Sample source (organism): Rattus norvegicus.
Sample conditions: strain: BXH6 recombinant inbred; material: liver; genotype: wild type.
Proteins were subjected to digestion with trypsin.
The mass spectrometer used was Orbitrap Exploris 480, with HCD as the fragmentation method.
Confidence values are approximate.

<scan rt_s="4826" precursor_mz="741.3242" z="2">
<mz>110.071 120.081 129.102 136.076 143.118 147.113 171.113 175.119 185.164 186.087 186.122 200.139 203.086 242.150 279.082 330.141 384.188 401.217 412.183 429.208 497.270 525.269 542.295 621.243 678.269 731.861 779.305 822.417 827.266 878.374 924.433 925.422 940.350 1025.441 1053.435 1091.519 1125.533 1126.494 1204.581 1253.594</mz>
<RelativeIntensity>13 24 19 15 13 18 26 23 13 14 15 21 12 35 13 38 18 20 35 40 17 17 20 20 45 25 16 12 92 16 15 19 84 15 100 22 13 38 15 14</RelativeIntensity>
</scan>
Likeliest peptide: SGANVLIC[Methylthio]GPNGC[Methylthio]GK (confidence 0.99)
Modifications: methylthio (MMTS) blocking on C8 and methylthio (MMTS) blocking on C13; Chemical formula: C58H100N18O19S4; Error: +2.9 ppm; Intensity explained: 55%; Bonds covered: 7 of 14; Source protein: ATP-binding cassette sub-family D member 3 (Abcd3, P16970); Taxon: Rattus norvegicus
Ions assigned:
129.102: y1-H2O
147.113: y1
186.087: int AN
186.122: y2-H2O
330.141: b4
401.217: a5
412.183: b5-NH3
429.208: b5
525.269: b6-NH3
542.295: b6
621.243: y6
678.269: y7
827.266: y8
940.350: y9
1053.435: y10